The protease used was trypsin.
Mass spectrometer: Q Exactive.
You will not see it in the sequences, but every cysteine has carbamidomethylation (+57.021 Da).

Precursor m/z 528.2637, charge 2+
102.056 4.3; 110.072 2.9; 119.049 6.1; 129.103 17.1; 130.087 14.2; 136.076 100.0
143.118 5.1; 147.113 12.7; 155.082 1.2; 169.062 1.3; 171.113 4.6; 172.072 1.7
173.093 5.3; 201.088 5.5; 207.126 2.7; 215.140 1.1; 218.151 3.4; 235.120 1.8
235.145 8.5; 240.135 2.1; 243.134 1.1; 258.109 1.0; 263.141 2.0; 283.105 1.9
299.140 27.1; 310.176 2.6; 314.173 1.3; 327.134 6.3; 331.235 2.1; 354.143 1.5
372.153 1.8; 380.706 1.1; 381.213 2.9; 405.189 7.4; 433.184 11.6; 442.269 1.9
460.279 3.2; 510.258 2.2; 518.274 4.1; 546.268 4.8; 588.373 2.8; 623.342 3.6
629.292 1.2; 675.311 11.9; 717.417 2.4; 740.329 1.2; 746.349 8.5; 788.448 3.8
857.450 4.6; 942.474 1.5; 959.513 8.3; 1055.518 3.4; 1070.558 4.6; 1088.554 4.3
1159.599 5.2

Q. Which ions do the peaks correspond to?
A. y1 +K 147.113 | y2 +Y 310.176 | y3 +A 381.213 | y4 +E 510.258 | y5 +L 623.342 | y6^2 +H 380.706 | y7 +P 857.450 | b4 433.184 | b5 +L 546.268 | b6 +E 675.311 | b7 +A 746.349 | y1-H2O 129.103 | y1-NH3 130.087 | a4 405.189 | a5 518.274 | p 1055.518 | internal EA-CO 173.093 | internal EA 201.088 | internal PH-CO 207.126 | internal LE-CO 215.140 | internal PH 235.120 | internal LE 243.134 | internal LEA 314.173 | imm. E 102.056 | imm. H 110.072 | imm. Y 136.076

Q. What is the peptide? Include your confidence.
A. [-17.0265]-QSPHLEAYK
ID confidence: 0.99
Probably co-isolated: YYVAEGNAEKELAK, charge 3, m/z 528.94; its peaks: y2 218.151 | b2 327.134 | y3 331.235 | y4 460.279 | y5 588.373 | y6 717.417 | y7 788.448 | y9 959.513 | y10 1088.554 | y11 1159.599